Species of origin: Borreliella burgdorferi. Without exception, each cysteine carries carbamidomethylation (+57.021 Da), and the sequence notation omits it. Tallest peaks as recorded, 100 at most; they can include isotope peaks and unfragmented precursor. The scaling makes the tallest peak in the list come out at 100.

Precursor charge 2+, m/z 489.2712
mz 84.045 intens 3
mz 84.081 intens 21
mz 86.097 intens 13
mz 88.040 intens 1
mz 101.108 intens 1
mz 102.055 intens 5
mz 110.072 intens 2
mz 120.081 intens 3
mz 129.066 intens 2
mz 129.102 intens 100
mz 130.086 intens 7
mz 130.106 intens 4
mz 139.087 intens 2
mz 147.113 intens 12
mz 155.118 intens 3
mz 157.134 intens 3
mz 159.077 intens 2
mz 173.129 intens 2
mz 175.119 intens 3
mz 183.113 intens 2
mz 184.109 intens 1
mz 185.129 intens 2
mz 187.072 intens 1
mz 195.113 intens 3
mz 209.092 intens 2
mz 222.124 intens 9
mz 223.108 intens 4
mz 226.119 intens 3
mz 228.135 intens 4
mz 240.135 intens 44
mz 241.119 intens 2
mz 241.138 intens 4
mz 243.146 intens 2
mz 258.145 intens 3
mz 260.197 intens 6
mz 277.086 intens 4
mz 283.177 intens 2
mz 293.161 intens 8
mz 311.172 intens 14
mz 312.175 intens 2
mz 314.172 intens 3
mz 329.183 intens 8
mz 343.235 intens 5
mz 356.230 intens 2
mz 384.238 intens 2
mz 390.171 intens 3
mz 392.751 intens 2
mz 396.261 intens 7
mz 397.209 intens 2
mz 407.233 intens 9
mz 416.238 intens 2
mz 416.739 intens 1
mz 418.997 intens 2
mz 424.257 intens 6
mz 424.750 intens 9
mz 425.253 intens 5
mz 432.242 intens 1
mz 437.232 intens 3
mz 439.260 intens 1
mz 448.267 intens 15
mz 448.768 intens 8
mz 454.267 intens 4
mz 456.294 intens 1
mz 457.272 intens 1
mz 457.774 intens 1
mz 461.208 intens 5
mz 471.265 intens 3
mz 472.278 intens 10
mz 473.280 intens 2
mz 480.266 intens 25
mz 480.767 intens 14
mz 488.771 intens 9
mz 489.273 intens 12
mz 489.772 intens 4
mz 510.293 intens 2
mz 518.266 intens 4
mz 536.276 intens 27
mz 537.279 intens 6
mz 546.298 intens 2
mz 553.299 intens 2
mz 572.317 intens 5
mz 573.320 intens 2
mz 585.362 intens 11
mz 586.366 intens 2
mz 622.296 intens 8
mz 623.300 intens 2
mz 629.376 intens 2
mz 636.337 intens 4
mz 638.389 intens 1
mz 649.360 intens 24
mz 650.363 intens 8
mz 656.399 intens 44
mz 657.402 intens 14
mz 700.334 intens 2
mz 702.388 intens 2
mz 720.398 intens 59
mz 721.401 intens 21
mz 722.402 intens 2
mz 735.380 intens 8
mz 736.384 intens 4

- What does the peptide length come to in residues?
  8 residues long.

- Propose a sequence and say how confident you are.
  EKAIEM(+15.99)LK [0.99]

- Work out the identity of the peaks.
  147.113 -> y1+, 260.197 -> y2+, 407.233 -> y3+, 536.276 -> y4+, 649.360 -> y5+, 720.398 -> y6+, 424.750 -> y7++, 258.145 -> b2+, 329.183 -> b3+, 129.102 -> y1-H2O+, 130.086 -> y1-NH3+, 343.235 -> y3-CH4SO+, 472.278 -> y4-CH4SO+, 518.266 -> y4-H2O+, 585.362 -> y5-CH4SO+, 656.399 -> y6-CH4SO+, 702.388 -> y6-H2O+, 392.751 -> y7-CH4SO++, 416.238 -> y7-NH3++, 240.135 -> b2-H2O+, 241.119 -> b2-NH3+, 311.172 -> b3-H2O+, 424.257 -> b4-H2O+, 553.299 -> b5-H2O+, 700.334 -> b6-H2O+, 102.055 -> a1+, 457.272 -> prec-CH4SO++, 480.266 -> prec-H2O++, 489.273 -> prec++, 157.134 -> internal AI-CO, 185.129 -> internal AI, 277.086 -> internal EM(+15.99), 314.172 -> internal AIE, 390.171 -> internal IEM(+15.99), 461.208 -> internal AIEM(+15.99), 84.045 -> imm(E-H2O), 84.081 -> imm(K-NH3), 86.097 -> imm(L/I), 101.108 -> imm(K), 130.106 -> y1-H2O+ isotope, 241.138 -> b2-H2O+ isotope, 312.175 -> b3-H2O+ isotope, 416.739 -> y7-NH3++ isotope, 425.253 -> y7++ isotope, 457.774 -> prec-CH4SO++ isotope, 473.280 -> y4-CH4SO+ isotope, 480.767 -> prec-H2O++ isotope, 489.772 -> prec++ isotope, 537.279 -> y4+ isotope, 586.366 -> y5-CH4SO+ isotope, 650.363 -> y5+ isotope, 657.402 -> y6-CH4SO+ isotope, 721.401 -> y6+ isotope, 722.402 -> y6+ 2nd isotope

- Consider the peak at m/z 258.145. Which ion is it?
  The ion at m/z 258.145 is b2+, corresponding to the first 2 residues (EK), charge 1+.

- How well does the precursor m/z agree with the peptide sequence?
  The calculated value is m/z 489.2704, and the resulting error is +1.6 ppm.